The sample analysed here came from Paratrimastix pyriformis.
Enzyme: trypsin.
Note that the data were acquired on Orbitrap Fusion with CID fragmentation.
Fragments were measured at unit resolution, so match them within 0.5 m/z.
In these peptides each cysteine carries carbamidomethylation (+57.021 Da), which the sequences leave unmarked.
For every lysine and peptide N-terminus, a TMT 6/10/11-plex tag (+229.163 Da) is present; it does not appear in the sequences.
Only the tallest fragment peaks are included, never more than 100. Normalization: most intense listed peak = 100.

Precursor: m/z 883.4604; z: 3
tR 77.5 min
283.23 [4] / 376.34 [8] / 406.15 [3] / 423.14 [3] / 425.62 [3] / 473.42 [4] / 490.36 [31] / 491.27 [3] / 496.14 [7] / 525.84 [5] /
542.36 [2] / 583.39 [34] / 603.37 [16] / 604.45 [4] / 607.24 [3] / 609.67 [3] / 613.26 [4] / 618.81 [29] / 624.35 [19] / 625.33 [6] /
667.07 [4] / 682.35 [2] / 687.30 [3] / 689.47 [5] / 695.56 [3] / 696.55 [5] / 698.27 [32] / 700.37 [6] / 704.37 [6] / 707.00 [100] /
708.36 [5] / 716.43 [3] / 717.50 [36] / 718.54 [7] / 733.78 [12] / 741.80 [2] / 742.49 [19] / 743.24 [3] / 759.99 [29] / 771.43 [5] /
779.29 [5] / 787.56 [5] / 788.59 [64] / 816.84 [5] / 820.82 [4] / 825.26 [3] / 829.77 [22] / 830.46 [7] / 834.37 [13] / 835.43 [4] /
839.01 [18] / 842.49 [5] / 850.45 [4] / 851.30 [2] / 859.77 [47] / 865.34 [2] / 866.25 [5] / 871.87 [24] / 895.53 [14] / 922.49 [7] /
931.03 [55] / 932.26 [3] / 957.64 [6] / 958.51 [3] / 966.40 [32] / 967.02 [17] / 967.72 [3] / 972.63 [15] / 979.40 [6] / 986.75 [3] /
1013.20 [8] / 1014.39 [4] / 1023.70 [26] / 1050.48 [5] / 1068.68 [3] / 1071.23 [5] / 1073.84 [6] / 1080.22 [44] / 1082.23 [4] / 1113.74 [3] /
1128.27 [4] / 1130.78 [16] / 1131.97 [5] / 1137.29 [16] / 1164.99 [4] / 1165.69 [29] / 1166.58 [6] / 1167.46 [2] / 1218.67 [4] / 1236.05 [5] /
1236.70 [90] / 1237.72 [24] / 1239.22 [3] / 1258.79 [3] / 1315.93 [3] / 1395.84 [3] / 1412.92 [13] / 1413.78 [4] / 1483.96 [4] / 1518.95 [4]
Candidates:
1. EHQPEEADAPGQGTLAANLNK (99%)
Modified residues: only the fixed ones; Chemical formula: C107[13C]8H184N30[15N]2O39; Calculated monoisotopic mass: 2647.3608 Da; Mass error: -0.5 ppm; Explained intensity: 75%; Backbone bonds with an ion: 16 of 20; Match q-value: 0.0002; Protein match: Serine/threonine-protein kinase CTR1 (PAPYR_3744, A0ABQ8ULF4); Protein positions: 152-172; Species: Paratrimastix pyriformis; Observed mass: 2647.359 Da; Residues the ladder does not order: E1-Q3, P4-E5, E6-A7
Peak labels:
- 376.34: y1
- 473.42: y2-NH3
- 490.36: y2
- 491.27: y2 iso1
- 583.39: b8 2+
- 603.37: y3
- 604.45: y3 iso1
- 618.81: b9 2+
- 624.35: b3
- 625.33: b3 iso1
- 707.00: y12 2+
- 717.50: y4
- 718.54: y4 iso1
- 733.78: y13-H2O 2+
- 742.49: y13 2+
- 759.99: b12 2+
- 788.59: y5
- 839.01: b14 2+
- 850.45: b5
- 851.30: b5 iso1
- 859.77: y6
- 895.53: b15 2+
- 931.03: b16 2+
- 966.40: b17 2+
- 972.63: y7
- 1013.20: y18 2+
- 1023.70: b18 2+
- 1050.48: b7
- 1073.84: y8
- 1080.22: b19 2+
- 1113.74: y9-NH3
- 1130.78: y9
- 1131.97: y9 iso1
- 1137.29: b20 2+
- 1165.69: b8
- 1166.58: b8 iso1
- 1218.67: b9-H2O
- 1236.70: b9
- 1237.72: b9 iso1
- 1258.79: y10
- 1315.93: y11
- 1412.92: y12
- 1413.78: y12 iso1
- 1483.96: y13
- 1518.95: b12